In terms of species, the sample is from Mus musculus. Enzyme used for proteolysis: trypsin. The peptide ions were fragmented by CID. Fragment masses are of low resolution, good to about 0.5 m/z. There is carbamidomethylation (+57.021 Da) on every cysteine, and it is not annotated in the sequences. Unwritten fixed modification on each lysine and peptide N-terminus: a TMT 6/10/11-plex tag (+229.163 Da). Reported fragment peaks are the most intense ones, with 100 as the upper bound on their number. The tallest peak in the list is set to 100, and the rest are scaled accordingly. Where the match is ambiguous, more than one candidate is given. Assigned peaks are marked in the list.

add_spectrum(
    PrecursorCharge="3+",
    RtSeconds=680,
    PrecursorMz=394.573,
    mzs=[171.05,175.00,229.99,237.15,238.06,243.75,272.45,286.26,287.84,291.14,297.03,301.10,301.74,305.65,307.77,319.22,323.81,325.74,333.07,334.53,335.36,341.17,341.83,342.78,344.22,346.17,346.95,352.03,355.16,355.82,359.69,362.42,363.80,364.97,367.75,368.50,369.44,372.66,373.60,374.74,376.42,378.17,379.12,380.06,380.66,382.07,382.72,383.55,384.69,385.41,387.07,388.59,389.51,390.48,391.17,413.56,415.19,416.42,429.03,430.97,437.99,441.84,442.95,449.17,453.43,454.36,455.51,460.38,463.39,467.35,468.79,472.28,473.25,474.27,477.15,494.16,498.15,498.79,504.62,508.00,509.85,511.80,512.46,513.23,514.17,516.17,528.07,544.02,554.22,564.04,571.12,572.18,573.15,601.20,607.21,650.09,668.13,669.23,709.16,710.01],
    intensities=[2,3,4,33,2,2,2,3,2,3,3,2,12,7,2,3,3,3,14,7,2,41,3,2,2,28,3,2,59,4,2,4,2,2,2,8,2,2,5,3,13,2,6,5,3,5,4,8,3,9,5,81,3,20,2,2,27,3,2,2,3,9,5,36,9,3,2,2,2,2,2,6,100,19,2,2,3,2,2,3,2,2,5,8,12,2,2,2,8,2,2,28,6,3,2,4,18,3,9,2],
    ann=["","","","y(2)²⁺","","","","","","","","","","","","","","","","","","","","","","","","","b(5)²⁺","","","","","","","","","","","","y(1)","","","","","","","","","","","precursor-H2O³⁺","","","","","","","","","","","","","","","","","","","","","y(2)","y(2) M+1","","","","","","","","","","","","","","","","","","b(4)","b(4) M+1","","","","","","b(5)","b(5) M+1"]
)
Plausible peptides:
- TGSPHPK (prob. 75%)
Neutral mass: 1180.697 Da